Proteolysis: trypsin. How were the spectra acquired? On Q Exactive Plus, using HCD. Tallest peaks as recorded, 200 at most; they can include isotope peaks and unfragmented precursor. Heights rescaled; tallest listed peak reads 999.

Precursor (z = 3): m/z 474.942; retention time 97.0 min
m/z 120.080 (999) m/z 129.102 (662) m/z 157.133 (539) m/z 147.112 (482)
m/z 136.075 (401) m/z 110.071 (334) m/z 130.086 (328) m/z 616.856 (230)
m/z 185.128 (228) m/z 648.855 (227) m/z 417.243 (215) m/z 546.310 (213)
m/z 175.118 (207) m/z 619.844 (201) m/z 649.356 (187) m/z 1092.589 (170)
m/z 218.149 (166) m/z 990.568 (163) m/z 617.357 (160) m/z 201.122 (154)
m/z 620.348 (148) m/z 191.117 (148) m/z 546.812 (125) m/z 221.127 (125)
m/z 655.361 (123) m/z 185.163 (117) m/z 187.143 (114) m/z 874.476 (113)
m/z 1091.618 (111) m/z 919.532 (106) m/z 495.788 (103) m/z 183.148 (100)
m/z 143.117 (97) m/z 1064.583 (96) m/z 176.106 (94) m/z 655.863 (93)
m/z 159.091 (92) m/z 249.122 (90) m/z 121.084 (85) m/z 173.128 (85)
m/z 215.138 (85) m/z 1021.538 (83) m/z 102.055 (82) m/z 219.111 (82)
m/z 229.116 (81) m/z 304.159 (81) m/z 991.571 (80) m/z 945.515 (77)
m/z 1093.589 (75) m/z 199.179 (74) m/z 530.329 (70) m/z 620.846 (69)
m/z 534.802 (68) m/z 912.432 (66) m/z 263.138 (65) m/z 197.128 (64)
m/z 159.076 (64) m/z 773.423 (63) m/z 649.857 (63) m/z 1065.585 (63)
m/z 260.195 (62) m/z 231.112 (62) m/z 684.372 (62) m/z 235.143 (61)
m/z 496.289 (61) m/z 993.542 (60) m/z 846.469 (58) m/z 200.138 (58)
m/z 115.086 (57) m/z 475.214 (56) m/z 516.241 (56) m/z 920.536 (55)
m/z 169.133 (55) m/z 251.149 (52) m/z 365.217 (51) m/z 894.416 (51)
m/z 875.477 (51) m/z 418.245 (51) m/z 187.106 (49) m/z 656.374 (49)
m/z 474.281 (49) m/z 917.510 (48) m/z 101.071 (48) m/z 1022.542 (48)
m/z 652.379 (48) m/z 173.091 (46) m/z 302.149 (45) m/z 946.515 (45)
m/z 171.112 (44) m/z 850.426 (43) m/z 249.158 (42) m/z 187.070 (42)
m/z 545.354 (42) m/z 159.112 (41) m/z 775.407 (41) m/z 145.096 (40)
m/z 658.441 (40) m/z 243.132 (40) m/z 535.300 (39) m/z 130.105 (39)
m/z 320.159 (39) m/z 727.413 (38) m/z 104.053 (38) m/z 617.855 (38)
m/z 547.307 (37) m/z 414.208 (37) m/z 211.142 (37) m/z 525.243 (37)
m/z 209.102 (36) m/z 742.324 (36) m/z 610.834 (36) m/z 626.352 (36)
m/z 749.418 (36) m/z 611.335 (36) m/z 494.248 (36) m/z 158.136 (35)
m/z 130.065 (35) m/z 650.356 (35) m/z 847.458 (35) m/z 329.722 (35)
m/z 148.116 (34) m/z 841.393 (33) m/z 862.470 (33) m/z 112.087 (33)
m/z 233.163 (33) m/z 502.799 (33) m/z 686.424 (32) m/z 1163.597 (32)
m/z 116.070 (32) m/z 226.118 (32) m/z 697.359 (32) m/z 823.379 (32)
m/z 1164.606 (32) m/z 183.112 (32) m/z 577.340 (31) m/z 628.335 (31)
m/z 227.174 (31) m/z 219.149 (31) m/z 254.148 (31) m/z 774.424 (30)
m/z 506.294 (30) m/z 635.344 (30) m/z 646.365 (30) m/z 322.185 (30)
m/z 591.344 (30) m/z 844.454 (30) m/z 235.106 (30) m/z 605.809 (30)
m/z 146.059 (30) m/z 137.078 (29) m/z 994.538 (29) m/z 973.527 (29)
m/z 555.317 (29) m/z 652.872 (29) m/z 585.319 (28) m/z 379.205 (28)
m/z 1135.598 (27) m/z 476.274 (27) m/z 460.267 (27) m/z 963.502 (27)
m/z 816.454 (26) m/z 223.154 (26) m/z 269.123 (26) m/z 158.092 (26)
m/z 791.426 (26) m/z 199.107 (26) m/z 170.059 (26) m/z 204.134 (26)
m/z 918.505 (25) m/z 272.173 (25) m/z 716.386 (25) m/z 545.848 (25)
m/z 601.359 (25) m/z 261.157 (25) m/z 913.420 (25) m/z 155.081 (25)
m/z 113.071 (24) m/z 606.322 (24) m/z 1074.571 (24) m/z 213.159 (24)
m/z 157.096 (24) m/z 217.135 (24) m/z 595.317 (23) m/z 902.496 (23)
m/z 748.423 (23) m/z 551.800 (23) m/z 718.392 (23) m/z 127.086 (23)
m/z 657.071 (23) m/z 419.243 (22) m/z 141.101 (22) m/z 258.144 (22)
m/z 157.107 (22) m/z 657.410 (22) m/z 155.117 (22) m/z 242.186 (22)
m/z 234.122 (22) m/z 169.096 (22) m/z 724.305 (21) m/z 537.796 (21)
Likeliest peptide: LAFTAGIREVFAK
Reliability: 99%
PTMs: none; Molecular formula: C67H107N17O17; Intensity explained: 40%; Backbone bonds with an ion: 8 of 12; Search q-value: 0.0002; Precursor neutral mass: 1421.804 Da; Order not shown by the fragments: G6-V10
Matched peaks: 102.055 = imm E | 112.087 = imm R-NH3 | 120.080 = imm F | 121.084 = imm F M+1 | 129.102 = y_1-H2O | 130.086 = y_1-NH3 | 130.105 = y_1-H2O M+1 | 147.112 = y_1 | 148.116 = y_1 M+1 | 157.133 = a_2 | 158.136 = a_2 M+1 | 183.112 = y_3++ | 185.128 = b_2 | 200.138 = y_2-H2O | 201.122 = y_2-NH3 | 218.149 = y_2 | 302.149 = internal-AFT-H2O | 320.159 = internal-AFT | 365.217 = y_3 | 460.267 = y_8++ | 495.788 = y_9++ | 496.289 = y_9++ M+1 | 537.796 = y_10-NH3++ | 546.310 = y_10++ | 546.812 = y_10++ M+1 | 610.834 = y_11-H2O++ | 611.335 = y_11-H2O++ M+1 | 619.844 = y_11++ | 620.348 = y_11++ M+1 | 620.846 = y_11++ M+2 | 655.361 = y_12++ | 655.863 = y_12++ M+1 | 656.374 = b_7-H2O | 919.532 = y_8 | 920.536 = y_8 M+1 | 990.568 = y_9 | 991.571 = y_9 M+1 | 1091.618 = y_10